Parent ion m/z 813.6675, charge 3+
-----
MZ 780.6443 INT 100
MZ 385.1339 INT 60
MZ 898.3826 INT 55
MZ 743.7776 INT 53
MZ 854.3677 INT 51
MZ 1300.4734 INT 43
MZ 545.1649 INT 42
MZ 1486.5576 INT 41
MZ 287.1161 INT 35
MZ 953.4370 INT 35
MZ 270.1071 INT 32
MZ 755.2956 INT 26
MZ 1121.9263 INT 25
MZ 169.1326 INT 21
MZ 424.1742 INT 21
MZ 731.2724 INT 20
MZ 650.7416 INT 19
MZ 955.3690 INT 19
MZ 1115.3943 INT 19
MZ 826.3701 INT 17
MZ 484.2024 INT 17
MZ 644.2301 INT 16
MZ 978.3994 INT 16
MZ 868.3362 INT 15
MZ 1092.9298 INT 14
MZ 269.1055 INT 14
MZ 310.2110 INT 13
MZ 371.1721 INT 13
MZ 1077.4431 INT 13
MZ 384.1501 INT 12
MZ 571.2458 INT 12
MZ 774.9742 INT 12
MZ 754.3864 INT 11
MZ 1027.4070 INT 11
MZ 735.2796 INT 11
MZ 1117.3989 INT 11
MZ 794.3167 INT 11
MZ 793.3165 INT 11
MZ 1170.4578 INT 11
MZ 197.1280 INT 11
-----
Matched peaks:
ion	m/z
y2	287.12
y3	424.17
y4	571.25
y5	731.27
y6	868.34
y7	955.37
y8	1115.39
y10	1300.47
y10^2	650.74
y11	1486.56
y11^2	743.78
y12^2	793.32
y14^2	898.38
y15^2	978.40
y18^2	1121.93
y19^2	1170.46
y19^3	780.64
b2	197.13
b5	484.20
b6	644.23
b8	854.37
b9	953.44
y2-H2O	269.11
y16-NH3^2	1027.41
a2	169.13
a8	826.37
internal-PGD	270.11
internal-PLV	310.21
internal-C(+57.02)PL	371.17
internal-PGDD	385.13
internal-PGDDC(+57.02)	545.16
Suggested sequence: VPGDDC(+57.02)PLVWGQC(+57.02)SHC(+57.02)FHMH (secure)
Modifications: carbamidomethylation on C6, carbamidomethylation on C13 and carbamidomethylation on C16 | Chemical formula: C104H147N31O30S4 | Calculated monoisotopic mass: 2437.9813 Da | Precursor mass error: -0.3 ppm | Protein's organism: Homo sapiens | Precursor neutral mass: 2437.981 Da

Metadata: Derived from Homo sapiens. Sample conditions: strain: K562; treatment: none (nuclear proteome); extract: nuclear extract, FASP digest; method: label-free, SAX fractionation; fraction: SAX pH 5. Fragmentation | HCD.